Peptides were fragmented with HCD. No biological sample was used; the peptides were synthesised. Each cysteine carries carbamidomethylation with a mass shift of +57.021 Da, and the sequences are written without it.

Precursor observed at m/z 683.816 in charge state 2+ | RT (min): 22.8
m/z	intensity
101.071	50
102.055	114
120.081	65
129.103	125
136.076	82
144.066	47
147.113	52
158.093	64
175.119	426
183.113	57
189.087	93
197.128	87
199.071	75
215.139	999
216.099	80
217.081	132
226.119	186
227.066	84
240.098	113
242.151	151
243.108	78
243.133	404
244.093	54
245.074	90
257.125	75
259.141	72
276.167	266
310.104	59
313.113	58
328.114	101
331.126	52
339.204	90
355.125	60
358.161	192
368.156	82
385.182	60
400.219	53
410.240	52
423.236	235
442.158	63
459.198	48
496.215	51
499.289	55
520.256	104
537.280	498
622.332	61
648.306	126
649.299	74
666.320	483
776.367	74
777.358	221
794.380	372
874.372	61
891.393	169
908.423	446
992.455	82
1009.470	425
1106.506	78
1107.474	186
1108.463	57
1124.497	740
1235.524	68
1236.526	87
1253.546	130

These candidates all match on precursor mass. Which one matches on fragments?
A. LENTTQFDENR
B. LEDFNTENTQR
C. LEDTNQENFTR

LEDTNQENFTR, choice C.

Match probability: 0.99
Matched peaks: 101.071 (Q immonium) | 102.055 (E immonium) | 120.081 (F immonium) | 158.093 (y(1)-NH3) | 175.119 (y(1)) | 189.087 (internal-DT-CO) | 199.071 (internal-DT-H2O) | 215.139 (a(2)) | 216.099 (internal-TN) | 217.081 (internal-DT) | 243.108 (internal-NQ) | 243.133 (b(2)) | 244.093 (internal-EN) | 259.141 (y(2)-NH3) | 276.167 (y(2)) | 313.113 (internal-DTN-H2O) | 331.126 (internal-DTN) | 358.161 (b(3)) | 423.236 (y(3)) | 520.256 (y(4)-NH3) | 537.280 (y(4)) | 648.306 (y(5)-H2O) | 649.299 (y(5)-NH3) | 666.320 (y(5)) | 776.367 (y(6)-H2O) | 777.358 (y(6)-NH3) | 794.380 (y(6)) | 891.393 (y(7)-NH3) | 908.423 (y(7)) | 1009.470 (y(8)) | 1107.474 (y(9)-NH3) | 1124.497 (y(9)) | 1235.524 (y(10)-H2O) | 1236.526 (y(10)-H2O iso1) | 1253.546 (y(10))